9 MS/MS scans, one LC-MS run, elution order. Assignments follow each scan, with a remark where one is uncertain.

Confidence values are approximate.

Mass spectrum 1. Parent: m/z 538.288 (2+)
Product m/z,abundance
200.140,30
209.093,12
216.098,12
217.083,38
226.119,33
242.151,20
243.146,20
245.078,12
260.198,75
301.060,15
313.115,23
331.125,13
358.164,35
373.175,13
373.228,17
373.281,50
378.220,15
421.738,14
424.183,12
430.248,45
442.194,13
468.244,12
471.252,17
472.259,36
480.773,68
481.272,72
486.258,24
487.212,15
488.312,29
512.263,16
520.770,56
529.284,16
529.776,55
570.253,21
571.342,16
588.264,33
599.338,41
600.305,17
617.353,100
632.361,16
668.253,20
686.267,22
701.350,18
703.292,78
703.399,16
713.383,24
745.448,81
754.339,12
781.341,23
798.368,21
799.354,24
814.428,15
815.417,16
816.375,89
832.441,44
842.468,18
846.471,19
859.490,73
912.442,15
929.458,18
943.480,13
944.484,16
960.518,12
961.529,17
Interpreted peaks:
| m/z | ion |
|---|---|
| 216.098 | internal TN |
| 217.083 | b2 |
| 243.146 | internal NK |
| 245.078 | internal ED |
| 260.198 | y2 |
| 313.115 | b3-H2O |
| 331.125 | b3 |
| 358.164 | internal EDL |
| 373.175 | internal KED |
| 373.228 | y6^2 |
| 373.281 | y3 |
| 421.738 | y7-NH3^2 |
| 430.248 | y7^2 |
| 442.194 | b4-NH3 |
| 472.259 | y8-NH3^2 |
| 480.773 | y8^2 |
| 481.272 | y8^2 iso1 |
| 486.258 | internal KEDL |
| 487.212 | internal NKED |
| 488.312 | y4 |
| 529.284 | prec-H2O^2 |
| 529.776 | prec-NH3^2 |
| 570.253 | b5-H2O |
| 588.264 | b5 |
| 599.338 | y5-H2O |
| 617.353 | y5 |
| 686.267 | b6-NH3 |
| 703.292 | b6 |
| 745.448 | y6 |
| 798.368 | b7-H2O |
| 799.354 | b7-NH3 |
| 816.375 | b7 |
| 842.468 | y7-NH3 |
| 859.490 | y7 |
| 912.442 | b8-NH3 |
| 929.458 | b8 |
Best match: N[Deamidated]TNKEDLLK - 99%
Bonds covered: 8 of 8

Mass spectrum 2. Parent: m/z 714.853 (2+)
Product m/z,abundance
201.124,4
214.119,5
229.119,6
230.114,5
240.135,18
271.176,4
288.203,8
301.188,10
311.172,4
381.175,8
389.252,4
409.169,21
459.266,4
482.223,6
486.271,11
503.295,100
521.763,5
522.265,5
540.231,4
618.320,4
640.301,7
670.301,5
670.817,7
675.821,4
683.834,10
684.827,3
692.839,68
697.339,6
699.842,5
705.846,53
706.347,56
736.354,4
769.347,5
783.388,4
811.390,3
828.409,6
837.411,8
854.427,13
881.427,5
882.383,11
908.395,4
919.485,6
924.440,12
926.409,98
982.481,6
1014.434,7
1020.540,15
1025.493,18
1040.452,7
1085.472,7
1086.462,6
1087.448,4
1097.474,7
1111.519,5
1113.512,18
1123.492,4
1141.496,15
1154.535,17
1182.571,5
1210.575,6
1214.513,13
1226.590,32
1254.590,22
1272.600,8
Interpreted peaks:
| m/z | ion |
|---|---|
| 201.124 | internal TV |
| 229.119 | internal ID |
| 240.135 | b3-H2O |
| 271.176 | y2-NH3 |
| 288.203 | y2 |
| 381.175 | a4 |
| 389.252 | y3 |
| 409.169 | b4 |
| 486.271 | y4-NH3 |
| 503.295 | y4 |
| 618.320 | y5 |
| 705.846 | prec-H2O^2 |
| 706.347 | prec-NH3^2 |
| 783.388 | a8 |
| 811.390 | b8 |
| 908.395 | b9-H2O |
| 919.485 | y8 |
| 926.409 | b9 |
| 1020.540 | y9 |
| 1040.452 | b10 |
| 1113.512 | a11 |
| 1123.492 | b11-H2O |
| 1141.496 | b11 |
| 1154.535 | y10-NH3 |
| 1226.590 | a12 |
| 1254.590 | b12 |
Best match: GTVETSTIDNTIR with a sodium ion in place of a proton (+21.982 Da); the site is not settled - 90%

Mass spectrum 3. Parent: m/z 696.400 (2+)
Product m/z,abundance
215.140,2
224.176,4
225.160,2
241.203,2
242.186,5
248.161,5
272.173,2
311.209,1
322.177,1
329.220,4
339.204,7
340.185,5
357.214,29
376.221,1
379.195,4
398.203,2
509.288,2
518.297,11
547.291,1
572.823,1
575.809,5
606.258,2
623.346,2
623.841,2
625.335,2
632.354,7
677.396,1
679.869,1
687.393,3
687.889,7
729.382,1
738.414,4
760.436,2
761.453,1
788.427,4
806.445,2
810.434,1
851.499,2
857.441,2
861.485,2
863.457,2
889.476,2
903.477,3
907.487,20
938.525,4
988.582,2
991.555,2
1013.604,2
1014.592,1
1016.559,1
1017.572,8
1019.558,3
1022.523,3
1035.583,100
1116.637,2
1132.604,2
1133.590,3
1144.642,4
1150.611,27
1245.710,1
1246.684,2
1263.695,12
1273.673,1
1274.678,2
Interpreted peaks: none made
Best match: unidentified

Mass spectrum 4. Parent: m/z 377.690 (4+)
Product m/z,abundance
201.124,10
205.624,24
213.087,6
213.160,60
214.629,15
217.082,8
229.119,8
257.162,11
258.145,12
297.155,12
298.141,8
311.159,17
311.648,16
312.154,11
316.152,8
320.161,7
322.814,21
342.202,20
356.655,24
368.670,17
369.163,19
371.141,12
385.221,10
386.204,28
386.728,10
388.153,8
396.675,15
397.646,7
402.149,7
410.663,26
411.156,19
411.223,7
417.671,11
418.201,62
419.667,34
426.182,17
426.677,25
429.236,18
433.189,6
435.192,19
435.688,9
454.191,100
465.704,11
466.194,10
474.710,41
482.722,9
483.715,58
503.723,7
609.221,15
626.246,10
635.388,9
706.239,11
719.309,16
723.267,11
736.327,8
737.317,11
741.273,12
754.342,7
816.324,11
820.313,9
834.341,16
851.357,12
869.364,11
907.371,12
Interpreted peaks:
| m/z | ion |
|---|---|
| 213.160 | b2 |
| 257.162 | y2-H2O |
| 258.145 | y2-NH3 |
| 298.141 | internal VES-H2O |
| 316.152 | internal VES |
| 342.202 | b3 |
| 385.221 | y3-H2O |
| 386.204 | y3-NH3 |
| 411.223 | b4-H2O |
| 426.182 | y7-H2O^2 |
| 426.677 | y7-NH3^2 |
| 429.236 | b4 |
| 435.192 | y7^2 |
| 474.710 | y8-H2O^2 |
| 483.715 | y8^2 |
| 851.357 | y7-H2O |
| 869.364 | y7 |
| 907.371 | b8 |
Best match: LVESLPDDVVQQK with a calcium ion in place of two protons (+37.947 Da); the site is not settled - 90%

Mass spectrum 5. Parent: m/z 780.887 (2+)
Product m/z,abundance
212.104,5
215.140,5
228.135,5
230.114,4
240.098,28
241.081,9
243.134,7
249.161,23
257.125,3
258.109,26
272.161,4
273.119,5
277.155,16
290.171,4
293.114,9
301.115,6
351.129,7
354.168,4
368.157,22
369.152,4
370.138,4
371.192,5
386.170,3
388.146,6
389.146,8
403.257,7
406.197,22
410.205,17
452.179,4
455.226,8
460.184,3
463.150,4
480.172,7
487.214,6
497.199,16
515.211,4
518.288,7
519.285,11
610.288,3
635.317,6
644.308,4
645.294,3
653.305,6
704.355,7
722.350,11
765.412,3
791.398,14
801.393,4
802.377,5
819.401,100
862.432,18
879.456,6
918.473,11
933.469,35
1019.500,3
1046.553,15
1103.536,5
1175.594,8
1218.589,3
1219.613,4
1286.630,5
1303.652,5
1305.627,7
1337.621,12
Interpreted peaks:
| m/z | ion |
|---|---|
| 230.114 | a2 |
| 240.098 | b2-H2O |
| 241.081 | b2-NH3 |
| 258.109 | b2 |
| 272.161 | y2-H2O |
| 290.171 | y2 |
| 368.157 | b3-H2O |
| 371.192 | internal QEI |
| 386.170 | b3 |
| 389.146 | internal SWD |
| 403.257 | y3 |
| 460.184 | internal ASWD |
| 487.214 | a4 |
| 497.199 | b4-H2O |
| 515.211 | b4 |
| 518.288 | y4 |
| 610.288 | b5-H2O |
| 791.398 | y6 |
| 862.432 | y7 |
| 933.469 | y8 |
| 1046.553 | y9 |
| 1175.594 | y10 |
| 1286.630 | y11-NH3 |
| 1303.652 | y11 |
Best match: EQQEIAASWDLE[Methyl]K - 90%
Bonds covered: 9 of 12

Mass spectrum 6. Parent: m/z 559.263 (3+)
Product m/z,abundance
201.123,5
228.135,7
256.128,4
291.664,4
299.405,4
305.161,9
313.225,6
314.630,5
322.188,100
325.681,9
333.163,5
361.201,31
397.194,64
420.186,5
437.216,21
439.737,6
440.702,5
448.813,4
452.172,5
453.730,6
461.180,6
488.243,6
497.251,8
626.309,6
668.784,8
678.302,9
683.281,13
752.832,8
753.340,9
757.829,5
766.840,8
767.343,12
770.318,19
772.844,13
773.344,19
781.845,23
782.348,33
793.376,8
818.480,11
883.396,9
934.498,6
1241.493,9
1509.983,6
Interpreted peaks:
| m/z | ion |
|---|---|
| 201.123 | internal IS |
| 228.135 | b3 |
| 305.161 | y2-NH3 |
| 322.188 | y2 |
| 420.186 | y3-NH3 |
| 437.216 | y3 |
| 683.281 | y5 |
| 753.340 | y13^2 |
| 770.318 | y6 |
| 772.844 | y14-H2O^2 |
| 773.344 | y14-NH3^2 |
| 781.845 | y14^2 |
| 782.348 | y14^2 iso1 |
| 793.376 | b8 |
| 883.396 | y7 |
Best match: LGGISIVDLSMDDFR plus a calcium ion in place of two protons (+37.947 Da), site not determined - 90%

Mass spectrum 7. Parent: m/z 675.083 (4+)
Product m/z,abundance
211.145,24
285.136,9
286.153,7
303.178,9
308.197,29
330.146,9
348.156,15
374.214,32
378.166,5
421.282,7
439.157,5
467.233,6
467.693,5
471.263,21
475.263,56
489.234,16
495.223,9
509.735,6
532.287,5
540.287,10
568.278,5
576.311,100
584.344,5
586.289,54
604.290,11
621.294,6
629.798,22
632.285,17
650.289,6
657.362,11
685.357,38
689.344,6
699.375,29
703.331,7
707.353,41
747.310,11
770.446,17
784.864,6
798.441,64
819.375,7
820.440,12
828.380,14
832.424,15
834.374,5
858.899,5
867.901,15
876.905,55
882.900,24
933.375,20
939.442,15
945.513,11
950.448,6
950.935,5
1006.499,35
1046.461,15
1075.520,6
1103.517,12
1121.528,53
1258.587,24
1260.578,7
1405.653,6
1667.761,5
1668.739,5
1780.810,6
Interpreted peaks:
| m/z | ion |
|---|---|
| 211.145 | b2 |
| 285.136 | internal FH |
| 286.153 | y2-NH3 |
| 303.178 | y2 |
| 308.197 | b3 |
| 330.146 | internal PSY-H2O |
| 348.156 | internal PSY |
| 374.214 | y3 |
| 378.166 | internal YDV |
| 421.282 | b4 |
| 439.157 | internal HN[Deamidated]GE |
| 471.263 | internal PPIY |
| 475.263 | y4 |
| 489.234 | internal PIYD |
| 495.223 | internal FPSY |
| 576.311 | y5 |
| 584.344 | b5 |
| 586.289 | internal PPIYD |
| 629.798 | y11^2 |
| 632.285 | internal PSYFH |
| 685.357 | internal PPIYDV |
| 689.344 | y6-H2O |
| 699.375 | b6 |
| 703.331 | y12^2 |
| 707.353 | y6 |
| 747.310 | internal PSYFHN[Deamidated] |
| 770.446 | a7 |
| 784.864 | y13^2 |
| 798.441 | b7 |
| 819.375 | y14-H2O^2 |
| 820.440 | y7 |
| 828.380 | y14^2 |
| 867.901 | y15-H2O^2 |
| 876.905 | y15^2 |
| 939.442 | b16^2 |
| 945.513 | b8 |
| 950.448 | y16^2 |
| 1006.499 | y9 |
| 1103.517 | y10-H2O |
| 1121.528 | y10 |
| 1258.587 | y11 |
| 1405.653 | y12 |
Best match: IPPIYDVFPSYFHN[Deamidated]GEIMTTAQR - 99%
Bonds covered: 19 of 22

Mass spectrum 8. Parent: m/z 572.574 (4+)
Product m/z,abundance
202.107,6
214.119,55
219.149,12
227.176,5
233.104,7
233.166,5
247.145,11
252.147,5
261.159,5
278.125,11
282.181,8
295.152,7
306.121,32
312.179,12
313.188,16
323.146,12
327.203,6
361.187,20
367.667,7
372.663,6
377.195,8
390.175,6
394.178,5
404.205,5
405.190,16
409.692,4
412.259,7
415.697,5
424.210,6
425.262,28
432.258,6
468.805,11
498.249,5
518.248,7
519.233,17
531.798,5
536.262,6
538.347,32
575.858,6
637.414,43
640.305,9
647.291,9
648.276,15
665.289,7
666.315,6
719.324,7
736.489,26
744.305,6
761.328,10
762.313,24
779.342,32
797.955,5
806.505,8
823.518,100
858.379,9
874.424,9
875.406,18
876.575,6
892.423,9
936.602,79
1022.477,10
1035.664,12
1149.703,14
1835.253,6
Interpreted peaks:
| m/z | ion |
|---|---|
| 214.119 | internal VN |
| 219.149 | internal FV-CO |
| 227.176 | internal IL |
| 247.145 | internal FV |
| 261.159 | y4-NH3^2 |
| 295.152 | a2 |
| 306.121 | b2-NH3 |
| 312.179 | y2 |
| 313.188 | internal VNV |
| 323.146 | b2 |
| 327.203 | internal NVL |
| 361.187 | internal FVN |
| 390.175 | b6^2 |
| 404.205 | b3-H2O |
| 405.190 | b3-NH3 |
| 412.259 | y7^2 |
| 425.262 | y3 |
| 468.805 | y8^2 |
| 518.248 | b4-H2O |
| 519.233 | b4-NH3 |
| 536.262 | b4 |
| 538.347 | y4 |
| 637.414 | y5 |
| 647.291 | b5-H2O |
| 648.276 | b5-NH3 |
| 665.289 | b5 |
| 736.489 | y6 |
| 761.328 | b6-H2O |
| 762.313 | b6-NH3 |
| 779.342 | b6 |
| 823.518 | y7 |
| 874.424 | b7-H2O |
| 875.406 | b7-NH3 |
| 892.423 | b7 |
| 936.602 | y8 |
| 1022.477 | b8-NH3 |
| 1035.664 | y9 |
| 1149.703 | y10 |
Best match: QH[Carbamidomethyl]VNENLFVNVLSVVILHR - 60%; else [Carbamidomethyl]-QHVNENLFVNVLSVVILHR - 15%

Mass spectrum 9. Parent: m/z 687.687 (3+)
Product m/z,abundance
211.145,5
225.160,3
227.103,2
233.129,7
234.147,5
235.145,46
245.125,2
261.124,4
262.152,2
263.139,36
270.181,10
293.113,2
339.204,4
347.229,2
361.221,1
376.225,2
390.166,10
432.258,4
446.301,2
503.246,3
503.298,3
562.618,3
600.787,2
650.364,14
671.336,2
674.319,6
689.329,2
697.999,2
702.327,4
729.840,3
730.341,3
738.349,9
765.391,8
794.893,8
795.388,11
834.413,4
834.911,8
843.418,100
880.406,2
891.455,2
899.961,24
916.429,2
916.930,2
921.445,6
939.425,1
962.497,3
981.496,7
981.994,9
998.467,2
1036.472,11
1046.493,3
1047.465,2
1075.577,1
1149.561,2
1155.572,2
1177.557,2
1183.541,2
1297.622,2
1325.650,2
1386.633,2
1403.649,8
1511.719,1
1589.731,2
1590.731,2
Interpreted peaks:
| m/z | ion |
|---|---|
| 211.145 | internal IP |
| 235.145 | a2 |
| 262.152 | y2 |
| 263.139 | b2 |
| 339.204 | internal PLQ |
| 361.221 | y3 |
| 376.225 | b3 |
| 432.258 | y4 |
| 503.298 | y5 |
| 562.618 | y15^3 |
| 600.787 | y11^2 |
| 650.364 | y6 |
| 674.319 | y12^2 |
| 729.840 | y13-NH3^2 |
| 730.341 | y13-NH3^2 iso1 |
| 738.349 | y13^2 |
| 765.391 | y7 |
| 794.893 | y14^2 |
| 795.388 | y14^2 iso1 |
| 834.413 | y15-H2O^2 |
| 834.911 | y15-NH3^2 |
| 843.418 | y15^2 |
| 891.455 | y16-NH3^2 |
| 899.961 | y16^2 |
| 981.496 | y17^2 |
| 981.994 | y17^2 iso1 |
| 1183.541 | y11-NH3 |
Best match: VYIPLQFALNDDFAAVSR and a sodium ion in place of a proton (+21.982 Da), position not fixed by the fragments - 90%

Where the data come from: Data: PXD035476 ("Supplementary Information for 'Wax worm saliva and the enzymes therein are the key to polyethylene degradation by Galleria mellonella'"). Source organism: Galleria mellonella. Experimental condition: material: saliva; time: larva; medium: beeswax. The proteins underwent trypsin digestion. Spectrometer: Q Exactive HF.